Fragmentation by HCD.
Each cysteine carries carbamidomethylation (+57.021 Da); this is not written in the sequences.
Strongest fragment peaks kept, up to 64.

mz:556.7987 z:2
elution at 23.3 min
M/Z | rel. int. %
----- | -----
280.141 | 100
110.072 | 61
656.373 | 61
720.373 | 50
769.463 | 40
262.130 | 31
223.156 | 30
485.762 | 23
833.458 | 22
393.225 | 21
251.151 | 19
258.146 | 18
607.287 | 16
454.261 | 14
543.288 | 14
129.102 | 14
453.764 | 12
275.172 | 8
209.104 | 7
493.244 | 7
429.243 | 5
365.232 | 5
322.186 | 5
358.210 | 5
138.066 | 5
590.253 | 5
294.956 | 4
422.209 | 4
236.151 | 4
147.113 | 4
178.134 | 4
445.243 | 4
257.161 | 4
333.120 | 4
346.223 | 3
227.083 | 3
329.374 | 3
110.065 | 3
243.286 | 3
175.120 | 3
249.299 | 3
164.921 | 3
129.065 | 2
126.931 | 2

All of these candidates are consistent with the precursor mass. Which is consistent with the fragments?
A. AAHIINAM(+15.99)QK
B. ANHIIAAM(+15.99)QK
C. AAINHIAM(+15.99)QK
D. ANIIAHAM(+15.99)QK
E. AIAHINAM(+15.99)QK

It's A: AAHIINAM(+15.99)QK.

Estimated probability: 99%
Fragment assignments: y1 = 147.113, y2 = 275.172, y3 = 422.209, y4 = 493.244, y5 = 607.287, y6 = 720.373, y7 = 833.458, y8^2 = 485.762, b3 = 280.141, b4 = 393.225, y1-18 = 129.102, y2-18 = 257.161, y2-17 = 258.146, y3-64 = 358.210, y4-64 = 429.243, y5-64 = 543.288, y6-64 = 656.373, y7-64 = 769.463, y8-64^2 = 453.764, b3-18 = 262.130, a4 = 365.232, internal AH = 209.104, internal HI-28 = 223.156, internal HI = 251.151, internal AHI = 322.186, internal NAM(+15.99) = 333.120, Imm-H = 110.072